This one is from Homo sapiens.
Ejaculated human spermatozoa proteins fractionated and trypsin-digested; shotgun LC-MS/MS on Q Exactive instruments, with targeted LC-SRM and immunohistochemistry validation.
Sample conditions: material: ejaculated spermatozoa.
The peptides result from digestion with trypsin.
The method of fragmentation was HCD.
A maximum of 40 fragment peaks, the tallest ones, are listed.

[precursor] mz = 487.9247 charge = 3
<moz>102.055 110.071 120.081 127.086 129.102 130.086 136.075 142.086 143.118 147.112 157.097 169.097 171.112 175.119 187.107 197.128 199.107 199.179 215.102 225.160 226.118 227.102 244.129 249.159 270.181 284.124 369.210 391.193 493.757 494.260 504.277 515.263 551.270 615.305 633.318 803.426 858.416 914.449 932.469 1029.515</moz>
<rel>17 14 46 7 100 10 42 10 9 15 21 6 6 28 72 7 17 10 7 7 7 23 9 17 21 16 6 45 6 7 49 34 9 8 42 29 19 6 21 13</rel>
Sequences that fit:
* GVLYPEGLELSER (high, 99%)
Theoretical neutral mass: 1460.7511 Da
Share of listed intensity explained: 67%
Bond coverage: 9 of 12
Species: Homo sapiens
Stretches of unproven order: G1-V2, G7-L8, S11-E12
Fragment assignments: 129.102 -> a2 | 504.277 -> y4 | 391.193 -> y3 | 633.318 -> y5 | 136.075 -> imm Y | 515.263 -> y9(2+) | 803.426 -> y7 | 175.119 -> y1 | 227.102 -> int(PE) | 157.097 -> b2 | 270.181 -> b3 | 932.469 -> y8 | 199.107 -> int(PE-28) | 102.055 -> imm E | 284.124 -> int(PEG) | 1029.515 -> y9 | 143.118 -> int(GL-28) | 244.129 -> y4-17(2+) | 615.305 -> y5-18 | 914.449 -> y8-18 | 171.112 -> int(GL)